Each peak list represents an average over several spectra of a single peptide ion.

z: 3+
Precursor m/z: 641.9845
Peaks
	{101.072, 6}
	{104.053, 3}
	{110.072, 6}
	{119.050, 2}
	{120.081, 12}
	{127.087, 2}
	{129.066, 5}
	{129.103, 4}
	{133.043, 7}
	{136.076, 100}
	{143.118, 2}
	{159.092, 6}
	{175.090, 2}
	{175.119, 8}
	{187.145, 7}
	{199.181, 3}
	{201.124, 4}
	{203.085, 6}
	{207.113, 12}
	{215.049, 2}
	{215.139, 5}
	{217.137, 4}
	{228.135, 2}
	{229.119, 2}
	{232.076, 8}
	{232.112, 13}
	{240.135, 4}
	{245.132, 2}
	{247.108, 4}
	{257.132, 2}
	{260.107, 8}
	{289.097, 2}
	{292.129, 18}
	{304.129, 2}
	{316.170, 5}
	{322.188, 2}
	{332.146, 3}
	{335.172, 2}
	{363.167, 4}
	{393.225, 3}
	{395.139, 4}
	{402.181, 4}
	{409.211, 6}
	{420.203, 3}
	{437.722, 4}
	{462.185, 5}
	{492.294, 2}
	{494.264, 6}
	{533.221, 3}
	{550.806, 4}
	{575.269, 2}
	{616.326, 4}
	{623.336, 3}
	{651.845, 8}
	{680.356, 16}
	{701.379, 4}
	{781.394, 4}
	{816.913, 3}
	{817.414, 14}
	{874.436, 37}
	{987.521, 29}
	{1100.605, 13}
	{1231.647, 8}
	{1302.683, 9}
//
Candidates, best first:
- GAYAC(cam)VAMIIGHGMVAFR - 99%
Protein: Amidophosphoribosyltransferase (purF, P0AG16)
Species: Escherichia coli
Order not shown by the fragments: G1-A2
Assigned peaks: {"a2+": 101.072, "imm(M)": 104.053, "imm(H)": 110.072, "imm(F)": 120.081, "b2+": 129.066, "imm(C(cam))": 133.043, "imm(Y)": 136.076, "internal AM-CO": 175.090, "y1+": 175.119, "internal AM": 203.085, "internal MI-CO": 217.137, "internal AC(cam)": 232.076, "internal C(cam)V-CO": 232.112, "internal MI": 245.132, "internal C(cam)V": 260.107, "b3+": 292.129, "internal AMI": 316.170, "y2+": 322.188, "a4+": 335.172, "b4+": 363.167, "y3+": 393.225, "internal YAC(cam)": 395.139, "internal AC(cam)VA": 402.181, "y7++": 409.211, "y8++": 437.722, "internal C(cam)VAM": 462.185, "y4+": 492.294, "y9++": 494.264, "y10++": 550.806, "y11++": 616.326, "y5+": 623.336, "y12++": 651.845, "y6+": 680.356, "y13++": 701.379, "y14++": 781.394, "y15++": 816.913, "y7+": 817.414, "y8+": 874.436, "y9+": 987.521, "y10+": 1100.605, "y11+": 1231.647, "y12+": 1302.683}

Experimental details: Origin (species): Escherichia coli. Fragmentation used: HCD.